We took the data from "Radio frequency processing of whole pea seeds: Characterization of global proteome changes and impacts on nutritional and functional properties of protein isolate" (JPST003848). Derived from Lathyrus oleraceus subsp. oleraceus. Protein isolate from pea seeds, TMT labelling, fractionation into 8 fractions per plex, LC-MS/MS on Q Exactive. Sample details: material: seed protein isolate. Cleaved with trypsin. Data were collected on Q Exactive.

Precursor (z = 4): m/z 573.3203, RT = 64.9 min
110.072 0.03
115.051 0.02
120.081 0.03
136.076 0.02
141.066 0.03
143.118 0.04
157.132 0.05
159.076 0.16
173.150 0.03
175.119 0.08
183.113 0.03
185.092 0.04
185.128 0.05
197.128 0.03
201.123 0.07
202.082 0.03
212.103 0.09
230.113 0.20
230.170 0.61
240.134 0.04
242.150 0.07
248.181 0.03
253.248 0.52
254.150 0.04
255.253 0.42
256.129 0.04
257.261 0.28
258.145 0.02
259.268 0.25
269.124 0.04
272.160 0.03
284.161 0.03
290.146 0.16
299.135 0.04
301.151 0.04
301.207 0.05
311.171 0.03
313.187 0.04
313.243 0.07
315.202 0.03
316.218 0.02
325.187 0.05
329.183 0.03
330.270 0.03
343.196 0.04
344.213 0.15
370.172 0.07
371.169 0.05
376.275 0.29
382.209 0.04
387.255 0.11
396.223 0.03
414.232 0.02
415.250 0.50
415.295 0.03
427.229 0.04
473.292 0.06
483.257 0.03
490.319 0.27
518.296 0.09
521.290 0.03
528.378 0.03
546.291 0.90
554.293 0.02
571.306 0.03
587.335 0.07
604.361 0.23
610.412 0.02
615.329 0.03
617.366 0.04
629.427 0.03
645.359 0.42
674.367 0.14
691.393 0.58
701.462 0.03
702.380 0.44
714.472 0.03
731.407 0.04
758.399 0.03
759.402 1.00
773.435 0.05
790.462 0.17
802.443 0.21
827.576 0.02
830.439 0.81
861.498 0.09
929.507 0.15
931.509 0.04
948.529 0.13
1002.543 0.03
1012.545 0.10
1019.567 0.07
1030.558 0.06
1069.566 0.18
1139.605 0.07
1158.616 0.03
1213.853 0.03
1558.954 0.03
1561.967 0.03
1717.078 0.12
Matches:
1. (+229.16)-NAMVGGAVTGALASAVSNNK(+229.16) [almost certain, 99%]
Formula: C91[13C]8H170N26[15N]2O31S | Calculated mass: 2289.2517 Da | Mass error: +0.2 ppm | Bonds covered: 18 of 19 | Precursor neutral mass: 2289.252 Da | Residues whose order the peaks leave open: G10-A11
Matched peaks:
b(6): 759.402
b(3): 546.291
b(7): 830.439
tag ion: 230.170
y(4): 691.393
b(2): 415.250
b(5): 702.380
b(4): 645.359
y(1): 376.275
y(2): 490.319
y(3): 604.361
a(7): 802.443
int(TGA): 230.113
b(10)-H2O: 1069.566
y(5): 790.462
int(TG): 159.076
b(8): 929.507
b(1): 344.213
y(4)-NH3: 674.367
y(7): 948.529
a(2): 387.255
b(9)-H2O: 1012.545
a(3): 518.296
int(TGA-H2O): 212.103
y(6): 861.498
int(GAL): 242.150
y(3)-NH3: 587.335
int(VT): 201.123
y(8): 1019.567
b(9): 1030.558
y(2)-NH3: 473.292
int(AL): 185.128
int(AL-CO): 157.132
y(5)-NH3: 773.435
int(AVT-H2O): 254.150
int(VTG-H2O): 240.134
a(6): 731.407
int(VSN): 301.151
y(7)-NH3: 931.509
a(4): 617.366
int(TGAL): 343.196
int(GALA): 313.187
int(GAVT): 329.183
int(SN): 202.082
int(TG-H2O): 141.066
b(11): 1158.616
int(AVT): 272.160
int(VT-H2O): 183.113
y(8)-NH3: 1002.543
int(VTG): 258.145
a(1): 316.218
int(GG): 115.051